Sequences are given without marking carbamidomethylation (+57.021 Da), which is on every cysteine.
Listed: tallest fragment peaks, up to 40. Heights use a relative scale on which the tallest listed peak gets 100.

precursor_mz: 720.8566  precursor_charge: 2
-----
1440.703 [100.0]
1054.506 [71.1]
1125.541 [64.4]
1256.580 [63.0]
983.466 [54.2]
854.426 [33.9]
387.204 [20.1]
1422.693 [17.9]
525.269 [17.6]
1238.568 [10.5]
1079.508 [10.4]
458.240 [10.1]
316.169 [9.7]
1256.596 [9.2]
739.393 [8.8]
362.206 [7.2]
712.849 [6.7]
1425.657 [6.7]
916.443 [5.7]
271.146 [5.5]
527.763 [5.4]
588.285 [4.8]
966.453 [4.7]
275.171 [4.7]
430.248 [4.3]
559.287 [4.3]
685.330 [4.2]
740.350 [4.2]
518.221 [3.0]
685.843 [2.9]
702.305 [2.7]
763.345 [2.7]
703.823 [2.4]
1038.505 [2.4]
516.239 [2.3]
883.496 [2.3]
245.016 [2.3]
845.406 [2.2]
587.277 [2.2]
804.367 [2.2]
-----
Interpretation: ALMAAEDK[+86.0368]YSQK 90%
Molecular formula: C62H101N15O22S
Theoretical neutral mass: 1439.6966 Da
Precursor error: +1.4 ppm
Backbone bonds with an ion: 10 of 11
Protein's organism: Mus musculus
Peaks accounted for:
* 275.17 = y(2)
* 316.17 = b(3)
* 362.21 = y(3)
* 387.20 = b(4)
* 430.25 = a(5)
* 458.24 = b(5)
* 525.27 = y(4)
* 527.76 = y(8)++
* 559.29 = a(6)
* 587.28 = b(6)
* 685.33 = y(11)++
* 702.31 = b(7)
* 739.39 = y(5)
* 854.43 = y(6)
* 916.44 = b(8)
* 966.45 = y(7)-NH3
* 983.47 = y(7)
* 1054.51 = y(8)
* 1079.51 = b(9)
* 1125.54 = y(9)
* 1238.57 = y(10)-H2O
* 1256.58 = y(10)
* 1440.70 = prec

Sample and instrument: Species sampled: Mus musculus. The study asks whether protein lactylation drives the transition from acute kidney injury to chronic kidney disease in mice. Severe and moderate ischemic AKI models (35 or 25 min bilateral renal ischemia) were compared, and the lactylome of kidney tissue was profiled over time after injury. Experimental condition: material: kidney. The peptides come from proteins digested with trypsin. Recorded on timsTOF Pro. Multiply charged fragments may be listed at their singly charged m/z, since the data were charge-deconvoluted.